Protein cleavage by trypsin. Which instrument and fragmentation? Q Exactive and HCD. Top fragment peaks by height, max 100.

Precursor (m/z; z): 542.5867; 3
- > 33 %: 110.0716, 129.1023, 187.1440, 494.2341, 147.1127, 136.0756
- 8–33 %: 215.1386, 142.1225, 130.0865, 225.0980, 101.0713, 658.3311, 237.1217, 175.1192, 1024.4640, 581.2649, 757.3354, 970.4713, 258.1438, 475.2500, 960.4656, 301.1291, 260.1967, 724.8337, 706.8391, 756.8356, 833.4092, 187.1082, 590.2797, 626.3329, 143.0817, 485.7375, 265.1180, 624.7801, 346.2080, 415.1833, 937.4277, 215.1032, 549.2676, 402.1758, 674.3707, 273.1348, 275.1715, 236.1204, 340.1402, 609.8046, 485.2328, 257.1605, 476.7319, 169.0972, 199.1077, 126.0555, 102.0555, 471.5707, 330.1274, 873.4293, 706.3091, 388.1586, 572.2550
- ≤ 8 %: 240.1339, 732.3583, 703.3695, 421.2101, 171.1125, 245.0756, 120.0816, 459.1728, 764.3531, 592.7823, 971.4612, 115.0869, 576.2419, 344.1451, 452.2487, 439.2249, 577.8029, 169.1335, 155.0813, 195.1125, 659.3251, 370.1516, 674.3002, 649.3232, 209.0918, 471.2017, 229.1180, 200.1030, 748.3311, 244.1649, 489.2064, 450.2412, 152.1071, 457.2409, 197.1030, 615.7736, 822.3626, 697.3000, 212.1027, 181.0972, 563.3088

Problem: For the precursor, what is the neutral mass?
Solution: By the relation M = (m/z − 1.00728) × 3, M is 1624.738 Da.

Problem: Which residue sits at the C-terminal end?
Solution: Lysine, written K.

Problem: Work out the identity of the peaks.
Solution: immonium Q at 101.0713 | immonium E at 102.0555 | immonium H at 110.0716 | y1-H2O at 129.1023 | y1-NH3 at 130.0865 | immonium Y at 136.0756 | y1 at 147.1127 | a2 at 187.1440 | b2 at 215.1386 | y2-H2O at 257.1605 | y2-NH3 at 258.1438 | y2 at 275.1715 | y3 at 346.2080 | internal YSH-H2O at 370.1516 | internal YSH at 388.1586 | y4-H2O at 457.2409 | y4 at 475.2500 | internal TYSH at 489.2064 | y10-CH4SO²⁺ at 549.2676 | y10-H2O²⁺ at 572.2550 | y10²⁺ at 581.2649 | y5 at 590.2797 | y11-CH4SO²⁺ at 592.7823 | y11-H2O²⁺ at 615.7736 | y11²⁺ at 624.7801 | y12-H2O²⁺ at 697.3000 | y6 at 703.3695 | y12²⁺ at 706.3091 | y13-CH4SO²⁺ at 724.8337 | y13-NH3²⁺ at 748.3311 | y13²⁺ at 756.8356 | y13²⁺ M+1 at 757.3354 | y8-CH4SO at 873.4293 | y8 at 937.4277 | y9-CH4SO at 960.4656 | y9 at 1024.4640

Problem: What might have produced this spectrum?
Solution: ITYSHSSM[Oxidation]IDEAQK
ID confidence: 99%

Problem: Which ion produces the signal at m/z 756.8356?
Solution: mz=756.8356; ion=y13²⁺; description=the last 13 residues (TYSHSSMIDEAQK), charge 2+

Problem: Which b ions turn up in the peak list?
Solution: b2.

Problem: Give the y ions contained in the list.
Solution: y1, y2, y3, y4, y5, y6, y8, y9, y10, y11, y12 and y13.

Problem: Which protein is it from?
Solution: Heterogeneous nuclear ribonucleoprotein A1 (Hrb98DE, P07909), residues 77 to 90 (shared; other genes: 3).